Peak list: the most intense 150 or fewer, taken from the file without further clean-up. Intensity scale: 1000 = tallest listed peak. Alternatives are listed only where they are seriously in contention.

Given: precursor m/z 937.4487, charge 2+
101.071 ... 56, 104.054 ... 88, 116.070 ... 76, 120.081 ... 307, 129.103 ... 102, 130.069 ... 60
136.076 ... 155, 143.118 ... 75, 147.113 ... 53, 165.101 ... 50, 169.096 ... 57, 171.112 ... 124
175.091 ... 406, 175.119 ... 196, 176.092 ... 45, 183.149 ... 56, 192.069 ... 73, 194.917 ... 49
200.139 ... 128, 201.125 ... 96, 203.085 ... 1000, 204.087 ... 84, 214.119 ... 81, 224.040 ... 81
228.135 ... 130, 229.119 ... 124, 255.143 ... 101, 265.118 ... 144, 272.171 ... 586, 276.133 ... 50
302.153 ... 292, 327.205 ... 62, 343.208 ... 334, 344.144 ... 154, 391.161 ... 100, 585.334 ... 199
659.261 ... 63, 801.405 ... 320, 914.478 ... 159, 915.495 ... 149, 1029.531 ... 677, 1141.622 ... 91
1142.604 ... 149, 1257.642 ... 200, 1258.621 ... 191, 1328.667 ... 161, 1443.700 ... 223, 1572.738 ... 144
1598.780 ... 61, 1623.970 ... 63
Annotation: 104.054 = imm. M, 143.118 = int AV-CO, 169.096 = int AP, 171.112 = int AV, 175.091 = a2+, 175.119 = y1+, 176.092 = a2+ iso1, 201.125 = int VE-CO, 203.085 = b2+, 204.087 = b2+ iso1, 229.119 = int VE, 255.143 = y2-NH3+, 272.171 = y2+, 302.153 = b3+, 343.208 = y3+, 344.144 = int VED, 585.334 = y5+, 801.405 = y7+, 1029.531 = y9+, 1142.604 = y10+, 1257.642 = y11+, 1328.667 = y12+, 1443.700 = y13+, 1572.738 = y14+
Candidates, best first:
#1 MAVEDADLN(deam)ITDEIAPR - 99%
Molecular formula: C78H128N20O31S; Mass error: +2.8 ppm; Backbone bonds with an ion: 12 of 16; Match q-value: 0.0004; Taxon: Bacillus subtilis; Precursor neutral mass: 1872.883 Da

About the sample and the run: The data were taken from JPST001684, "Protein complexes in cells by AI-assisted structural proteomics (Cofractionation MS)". Species sampled: Bacillus subtilis subsp. subtilis str. 168. Conditions of this sample: strain: 168. The protease used was trypsin. The data come from Q Exactive.